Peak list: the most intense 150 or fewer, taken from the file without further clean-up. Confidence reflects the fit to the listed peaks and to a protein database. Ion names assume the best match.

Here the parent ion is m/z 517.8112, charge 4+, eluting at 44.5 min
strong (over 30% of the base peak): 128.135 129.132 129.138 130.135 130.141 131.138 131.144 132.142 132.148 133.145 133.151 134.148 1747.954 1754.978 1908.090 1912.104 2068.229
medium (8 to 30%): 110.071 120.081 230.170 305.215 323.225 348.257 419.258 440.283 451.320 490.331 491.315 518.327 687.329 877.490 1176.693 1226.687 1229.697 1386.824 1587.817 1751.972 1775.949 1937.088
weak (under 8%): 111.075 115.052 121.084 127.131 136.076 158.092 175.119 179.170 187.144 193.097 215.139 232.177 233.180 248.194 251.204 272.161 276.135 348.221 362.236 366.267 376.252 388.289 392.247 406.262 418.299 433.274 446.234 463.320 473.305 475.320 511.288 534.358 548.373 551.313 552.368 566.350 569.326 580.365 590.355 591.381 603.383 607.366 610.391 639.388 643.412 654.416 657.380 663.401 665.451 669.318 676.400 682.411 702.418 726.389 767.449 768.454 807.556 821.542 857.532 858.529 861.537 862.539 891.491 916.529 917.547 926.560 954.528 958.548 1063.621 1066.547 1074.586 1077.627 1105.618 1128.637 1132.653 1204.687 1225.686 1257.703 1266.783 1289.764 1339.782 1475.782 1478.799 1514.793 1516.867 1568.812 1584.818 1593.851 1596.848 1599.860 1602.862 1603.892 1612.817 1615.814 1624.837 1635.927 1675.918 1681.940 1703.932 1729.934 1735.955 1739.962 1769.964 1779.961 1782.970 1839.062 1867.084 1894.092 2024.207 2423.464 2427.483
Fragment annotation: tag reporter = 127.131, tag reporter = 128.135, tag reporter = 129.132, tag reporter = 129.138, tag reporter = 130.135, tag reporter = 130.141, tag reporter = 131.138, tag reporter = 131.144, tag reporter = 132.142, tag reporter = 132.148, tag reporter = 133.145, tag reporter = 133.151, tag reporter = 134.148, imm(Y) = 136.076, intact tag = 305.215, b1 = 406.262, y1 = 451.320, y2-18 = 534.358, b2-18 = 551.313, y2 = 552.368, b2 = 569.326, a3 = 654.416, b3 = 682.411, y6 = 1289.764, y7 = 1386.824, b8 = 1516.867, p = 2068.229
Assignment: [TMTpro]-TYIPPK[TMTpro]GETK[TMTpro] and a sodium ion in place of a proton (+21.982 Da), position not fixed by the fragments
Conf.: possible, 40%

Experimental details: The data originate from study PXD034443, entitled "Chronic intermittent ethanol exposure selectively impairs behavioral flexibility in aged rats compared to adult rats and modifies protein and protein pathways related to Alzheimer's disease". Species of origin: Rattus norvegicus. The sample: material: hippocampus; time: aged (70 weeks old at start); tmt mix: ethanol gavage and water gavage rats; fraction: 13. The enzyme used for digestion was trypsin. MS instrument: Q Exactive HF.